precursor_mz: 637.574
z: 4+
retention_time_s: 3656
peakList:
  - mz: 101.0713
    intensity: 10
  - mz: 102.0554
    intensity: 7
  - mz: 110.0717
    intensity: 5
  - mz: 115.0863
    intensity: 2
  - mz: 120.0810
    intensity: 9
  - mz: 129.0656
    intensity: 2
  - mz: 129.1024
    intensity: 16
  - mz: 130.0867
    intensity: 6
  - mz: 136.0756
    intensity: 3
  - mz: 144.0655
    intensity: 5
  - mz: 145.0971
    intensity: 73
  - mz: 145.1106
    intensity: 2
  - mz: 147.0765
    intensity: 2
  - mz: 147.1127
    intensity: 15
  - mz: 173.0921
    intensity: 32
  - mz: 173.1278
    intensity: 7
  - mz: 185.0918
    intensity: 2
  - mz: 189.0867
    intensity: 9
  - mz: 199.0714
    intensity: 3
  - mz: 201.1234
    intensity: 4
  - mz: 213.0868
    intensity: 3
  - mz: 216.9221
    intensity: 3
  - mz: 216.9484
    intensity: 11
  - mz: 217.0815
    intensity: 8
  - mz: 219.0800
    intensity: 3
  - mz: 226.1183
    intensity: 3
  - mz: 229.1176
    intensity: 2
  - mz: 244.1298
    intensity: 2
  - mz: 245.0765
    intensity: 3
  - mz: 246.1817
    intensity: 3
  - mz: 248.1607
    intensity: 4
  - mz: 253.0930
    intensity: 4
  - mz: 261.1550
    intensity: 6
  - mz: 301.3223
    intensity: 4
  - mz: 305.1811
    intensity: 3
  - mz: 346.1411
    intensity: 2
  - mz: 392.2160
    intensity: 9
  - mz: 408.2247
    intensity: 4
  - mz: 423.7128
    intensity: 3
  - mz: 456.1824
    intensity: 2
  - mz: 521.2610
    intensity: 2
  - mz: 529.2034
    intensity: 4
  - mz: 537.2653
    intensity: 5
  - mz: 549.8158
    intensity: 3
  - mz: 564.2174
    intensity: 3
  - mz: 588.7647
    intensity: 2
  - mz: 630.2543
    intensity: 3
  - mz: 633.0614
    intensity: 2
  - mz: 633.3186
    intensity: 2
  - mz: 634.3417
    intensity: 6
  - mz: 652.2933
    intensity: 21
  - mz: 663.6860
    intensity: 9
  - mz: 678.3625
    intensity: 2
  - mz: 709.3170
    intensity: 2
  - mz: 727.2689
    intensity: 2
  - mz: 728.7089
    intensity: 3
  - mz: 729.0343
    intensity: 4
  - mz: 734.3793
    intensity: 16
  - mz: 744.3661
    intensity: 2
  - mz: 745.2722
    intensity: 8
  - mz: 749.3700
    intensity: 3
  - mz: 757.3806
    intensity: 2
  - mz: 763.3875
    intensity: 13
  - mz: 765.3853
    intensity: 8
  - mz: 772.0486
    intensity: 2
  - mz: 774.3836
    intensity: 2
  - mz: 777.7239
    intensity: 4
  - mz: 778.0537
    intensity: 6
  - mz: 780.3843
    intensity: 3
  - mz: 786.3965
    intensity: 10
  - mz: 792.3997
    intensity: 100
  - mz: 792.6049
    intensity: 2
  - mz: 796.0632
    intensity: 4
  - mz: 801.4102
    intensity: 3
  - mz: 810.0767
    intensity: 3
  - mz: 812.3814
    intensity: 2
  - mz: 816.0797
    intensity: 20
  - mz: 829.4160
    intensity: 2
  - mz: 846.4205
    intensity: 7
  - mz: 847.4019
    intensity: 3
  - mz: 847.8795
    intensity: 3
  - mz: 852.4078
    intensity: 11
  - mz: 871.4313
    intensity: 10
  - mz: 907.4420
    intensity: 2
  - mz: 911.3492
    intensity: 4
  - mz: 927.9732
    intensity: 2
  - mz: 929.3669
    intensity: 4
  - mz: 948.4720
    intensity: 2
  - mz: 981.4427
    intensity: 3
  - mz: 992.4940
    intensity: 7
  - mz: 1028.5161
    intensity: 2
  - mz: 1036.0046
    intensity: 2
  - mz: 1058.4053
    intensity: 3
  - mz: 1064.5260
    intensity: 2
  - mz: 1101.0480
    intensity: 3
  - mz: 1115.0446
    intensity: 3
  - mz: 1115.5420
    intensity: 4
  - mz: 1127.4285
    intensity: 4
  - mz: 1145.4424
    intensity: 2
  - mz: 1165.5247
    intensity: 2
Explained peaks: 147.1127 y1+, 248.1607 y2+, 305.1811 y3+, 392.2160 y4+, 521.2610 y5+, 634.3417 y6+, 749.3700 y7+, 846.4205 y8+, 423.7128 y8++, 663.6860 y18+++, 734.3793 y20+++, 763.3875 y21+++, 792.3997 y22+++, 816.0797 y23+++, 173.0921 b2+, 744.3661 b14++, 129.1024 y1-H2O+, 130.0867 y1-NH3+, 948.4720 b18-H2O++, 145.0971 a2+, 633.3186 parent-NH3++++, 173.1278 SL-CO internal, 185.0918 SP internal, 201.1234 SL internal, 213.0868 PD internal, 229.1176 DL internal, 102.0554 Imm-E
Call: TASSPDSLRSRTPMITPDLESGTK (0.99)
Modifications: none; Calculated mass: 2546.2646 Da; Explained intensity: 55%; Cleavages seen: 14 of 23; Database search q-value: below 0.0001; Neutral mass: 2546.267 Da; Residues the ladder does not order: P5-D6, S7-M14, I15-T16
Probably mixed in: DTFEHDPSESIDEFNK (3+, m/z 637.28): 217.0815 b2+, 261.1550 y2+, 408.2247 y3+, 537.2653 y4+, 630.2543 b5+, 652.2933 y5+, 852.4078 y7+, 929.3669 b8+, 1058.4053 b9+, 1145.4424 b10+

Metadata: Sample origin: Mus musculus. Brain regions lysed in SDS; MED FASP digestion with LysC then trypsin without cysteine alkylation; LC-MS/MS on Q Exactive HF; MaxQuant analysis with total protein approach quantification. Sample details: strain: C57BL/10J; extract: SDS lysate, MED FASP LysC and trypsin digest. The proteins had been digested by trypsin. Spectra were recorded on Q Exactive HF using HCD fragmentation.